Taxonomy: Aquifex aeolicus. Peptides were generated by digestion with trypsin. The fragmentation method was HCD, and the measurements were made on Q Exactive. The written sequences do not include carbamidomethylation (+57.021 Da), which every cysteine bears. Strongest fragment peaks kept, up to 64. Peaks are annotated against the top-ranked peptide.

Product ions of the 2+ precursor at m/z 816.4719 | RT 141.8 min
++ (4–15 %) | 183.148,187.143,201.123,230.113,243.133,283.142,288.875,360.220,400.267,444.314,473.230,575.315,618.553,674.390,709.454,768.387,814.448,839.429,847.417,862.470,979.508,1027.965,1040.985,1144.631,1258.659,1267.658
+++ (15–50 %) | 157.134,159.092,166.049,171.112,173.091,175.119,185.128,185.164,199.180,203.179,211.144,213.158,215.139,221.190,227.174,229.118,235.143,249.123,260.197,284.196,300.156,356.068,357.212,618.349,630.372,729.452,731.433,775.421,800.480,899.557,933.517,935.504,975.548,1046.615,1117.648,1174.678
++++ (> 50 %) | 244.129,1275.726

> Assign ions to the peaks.
244.129 b(3), 1275.726 y(13), 1046.615 y(10), 1174.678 y(12), 173.091 b(2), 800.480 y(8), 899.557 y(9), 260.197 y(2), 300.156 int(DAI), 357.212 b(4), 630.372 y(6), 729.452 y(7), 1117.648 y(11), 444.314 y(4), 814.448 b(9)-18, 230.113 int(TGA)

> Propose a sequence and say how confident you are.
- TAAITGAFVAVADAIIK 99%

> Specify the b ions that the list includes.
b2, b3 and b4.

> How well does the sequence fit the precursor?
Referenced to the computed m/z of 816.4720, the error is -0.1 ppm.

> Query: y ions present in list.
y2, y4, y6, y7, y8, y9, y10, y11, y12 and y13.